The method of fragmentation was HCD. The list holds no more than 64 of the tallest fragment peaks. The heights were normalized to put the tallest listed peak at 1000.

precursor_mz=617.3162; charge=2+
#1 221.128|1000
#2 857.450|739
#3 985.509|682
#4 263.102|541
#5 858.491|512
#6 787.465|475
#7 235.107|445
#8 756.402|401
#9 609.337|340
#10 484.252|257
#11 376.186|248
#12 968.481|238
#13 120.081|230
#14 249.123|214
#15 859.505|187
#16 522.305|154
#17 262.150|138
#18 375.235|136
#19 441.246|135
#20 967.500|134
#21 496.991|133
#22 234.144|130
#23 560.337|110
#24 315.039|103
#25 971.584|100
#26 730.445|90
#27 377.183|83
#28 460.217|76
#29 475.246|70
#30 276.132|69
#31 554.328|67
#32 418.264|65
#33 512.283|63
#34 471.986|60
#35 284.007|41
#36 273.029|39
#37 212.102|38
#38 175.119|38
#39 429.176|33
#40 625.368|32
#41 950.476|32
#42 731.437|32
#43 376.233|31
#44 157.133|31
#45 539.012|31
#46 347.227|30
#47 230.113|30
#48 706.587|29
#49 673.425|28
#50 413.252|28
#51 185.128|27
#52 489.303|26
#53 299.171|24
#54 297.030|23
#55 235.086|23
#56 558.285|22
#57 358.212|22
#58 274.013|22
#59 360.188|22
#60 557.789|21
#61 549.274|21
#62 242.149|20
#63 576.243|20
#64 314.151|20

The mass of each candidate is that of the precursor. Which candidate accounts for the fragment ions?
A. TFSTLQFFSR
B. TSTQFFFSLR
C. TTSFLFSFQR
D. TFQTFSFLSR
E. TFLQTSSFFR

Result: D, TFQTFSFLSR.

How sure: 99%
Fragment ions:
- 221.13: a2
- 857.45: y7
- 985.51: y8
- 235.11: int FS
- 756.40: y6
- 609.34: y5
- 484.25: y8-H2O++
- 968.48: y8-NH3
- 120.08: imm(F)
- 249.12: b2
- 522.31: y4
- 262.15: y2
- 375.24: y3
- 967.50: y8-H2O
- 377.18: b3
- 460.22: b4-H2O
- 276.13: int FQ
- 212.10: int QT-H2O
- 175.12: y1
- 230.11: int QT
- 558.29: y9-NH3++
- 358.21: y3-NH3
- 557.79: y9-H2O++